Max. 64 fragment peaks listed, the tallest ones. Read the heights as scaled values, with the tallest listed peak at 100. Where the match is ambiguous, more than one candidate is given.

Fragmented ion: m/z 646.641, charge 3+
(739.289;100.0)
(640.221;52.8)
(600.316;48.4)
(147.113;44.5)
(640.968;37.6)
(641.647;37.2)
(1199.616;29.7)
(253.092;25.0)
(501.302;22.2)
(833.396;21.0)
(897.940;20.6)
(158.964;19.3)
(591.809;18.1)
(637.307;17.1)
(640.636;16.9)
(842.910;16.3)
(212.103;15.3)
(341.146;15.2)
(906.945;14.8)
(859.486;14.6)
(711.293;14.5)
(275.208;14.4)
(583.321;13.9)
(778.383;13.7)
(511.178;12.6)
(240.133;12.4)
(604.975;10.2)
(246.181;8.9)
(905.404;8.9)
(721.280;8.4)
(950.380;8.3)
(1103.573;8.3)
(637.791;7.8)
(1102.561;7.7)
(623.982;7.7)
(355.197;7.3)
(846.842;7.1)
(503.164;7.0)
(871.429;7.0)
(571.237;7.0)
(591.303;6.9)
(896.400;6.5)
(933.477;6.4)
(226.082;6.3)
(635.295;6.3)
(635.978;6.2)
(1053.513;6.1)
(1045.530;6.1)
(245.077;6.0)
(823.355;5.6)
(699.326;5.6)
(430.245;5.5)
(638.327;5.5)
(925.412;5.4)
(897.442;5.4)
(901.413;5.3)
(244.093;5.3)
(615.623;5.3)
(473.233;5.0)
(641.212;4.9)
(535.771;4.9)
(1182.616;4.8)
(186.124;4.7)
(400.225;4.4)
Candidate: HDEEEVPNETEKPEKK - near certain
Molecular formula: C81H128N22O33
Bonds covered: 10 of 15
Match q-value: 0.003
Precursor neutral mass: 1936.901 Da
Matched peaks:
739.289: b6
640.221: b5
600.316: y10^2
147.113: y1
640.968: parent-17^3
1199.616: y10
253.092: b2
501.302: y4
591.809: y10-17^2
640.636: parent-18^3
212.103: internal-PN
341.146: internal-PNE
859.486: y7
711.293: a6
275.208: y2
511.178: b4
721.280: b6-18
950.380: b8
1103.573: y9 M+1
1102.561: y9
355.197: internal-EKP
503.164: internal-DEEE
571.237: internal-PNETE
591.303: y10-18^2
896.400: b15^2
226.082: internal-NE-18
245.077: internal-DE
823.355: b14-18^2
699.326: internal-PNETEK
430.245: y7^2
244.093: internal-NE

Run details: The sample analysed here came from Arabidopsis thaliana. The sample: material: seedling nuclei; time: 10 days old; genotype: DEK3 T313A-GFP (phospho-null); treatment: GFP immunoprecipitation; extract: anti-GFP pull-down of cross-linked nuclear extract. Cleaved with trypsin. The instrument was Q Exactive, and the fragmentation method was HCD.